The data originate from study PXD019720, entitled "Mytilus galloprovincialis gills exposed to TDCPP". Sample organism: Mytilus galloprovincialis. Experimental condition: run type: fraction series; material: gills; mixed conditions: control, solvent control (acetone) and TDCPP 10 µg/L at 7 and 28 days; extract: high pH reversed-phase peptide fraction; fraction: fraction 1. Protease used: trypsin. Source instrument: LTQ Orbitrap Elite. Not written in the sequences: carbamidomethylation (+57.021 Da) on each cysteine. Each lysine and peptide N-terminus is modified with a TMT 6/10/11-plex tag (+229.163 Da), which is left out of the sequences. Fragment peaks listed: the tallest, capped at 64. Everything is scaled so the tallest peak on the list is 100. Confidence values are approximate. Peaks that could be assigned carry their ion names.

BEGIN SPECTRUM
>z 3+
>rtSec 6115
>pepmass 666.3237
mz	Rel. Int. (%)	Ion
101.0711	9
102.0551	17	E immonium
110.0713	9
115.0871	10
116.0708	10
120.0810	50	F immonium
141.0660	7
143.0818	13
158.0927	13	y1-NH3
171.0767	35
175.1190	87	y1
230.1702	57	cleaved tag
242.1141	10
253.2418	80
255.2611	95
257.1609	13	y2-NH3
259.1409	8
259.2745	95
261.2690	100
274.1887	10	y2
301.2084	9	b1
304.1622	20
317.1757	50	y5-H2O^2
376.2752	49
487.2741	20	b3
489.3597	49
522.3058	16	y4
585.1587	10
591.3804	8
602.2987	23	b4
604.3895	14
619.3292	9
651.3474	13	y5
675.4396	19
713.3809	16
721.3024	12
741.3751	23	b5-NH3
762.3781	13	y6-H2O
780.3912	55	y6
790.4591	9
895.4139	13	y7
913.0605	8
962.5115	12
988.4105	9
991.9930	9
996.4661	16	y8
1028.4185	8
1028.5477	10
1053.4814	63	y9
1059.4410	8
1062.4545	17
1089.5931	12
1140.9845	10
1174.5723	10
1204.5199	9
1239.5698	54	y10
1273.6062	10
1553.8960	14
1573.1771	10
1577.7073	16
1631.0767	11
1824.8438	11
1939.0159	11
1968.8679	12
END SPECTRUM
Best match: AGEDRWGTDEETFVR (0.99)
Chemical formula: C83[13C]4H130N23[15N]O30
Theoretical neutral mass: 1995.9489 Da
Precursor error: +0.2 ppm
Bond coverage: 12 of 14
Protein: Annexin (MGAL_10B023205, A0A8B6D3G0)
Position in protein: 269-283
Organism: Mytilus galloprovincialis
Observed mass: 1995.949 Da
Order not shown by the fragments: G2-E3, T12-F13